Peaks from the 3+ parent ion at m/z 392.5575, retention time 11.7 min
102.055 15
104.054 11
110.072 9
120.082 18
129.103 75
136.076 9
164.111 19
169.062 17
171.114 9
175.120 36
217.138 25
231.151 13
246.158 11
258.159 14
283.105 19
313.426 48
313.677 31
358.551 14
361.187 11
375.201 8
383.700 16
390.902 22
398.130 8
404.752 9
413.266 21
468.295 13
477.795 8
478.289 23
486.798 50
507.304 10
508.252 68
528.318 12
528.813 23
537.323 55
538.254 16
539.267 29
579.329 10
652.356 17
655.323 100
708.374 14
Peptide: RTPIEEFKR
Match confidence: 0.90
Calculated mass: 1174.6459 Da
Error: +4.1 ppm
Bonds covered: 4 of 8
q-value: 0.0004
Protein match: DNA topoisomerase (ATP-hydrolyzing) (DEACI_2840, A0A8S0X065)
Position in protein: 747-755
Organism: Acididesulfobacillus acetoxydans
Residues whose order the peaks leave open: R1-T2, P3-I4, E6-K8
Fragment assignments:
175.120,y1+
579.329,y4+
708.374,y5+
258.159,b2+
468.295,b4+
102.055,immonium E
120.082,immonium F

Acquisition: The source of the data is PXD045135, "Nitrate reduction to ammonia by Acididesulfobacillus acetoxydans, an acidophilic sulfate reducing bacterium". Taxon: Acididesulfobacillus acetoxydans. The sample: strain: DSM 29876; material: cells; medium: anoxic basal medium with glycerol and yeast extract; time: mid-exponential phase; treatment: sulfate as electron acceptor (20 mM sulfate). The proteins were cleaved with trypsin. Spectra were recorded on Orbitrap Exploris 480 using HCD fragmentation.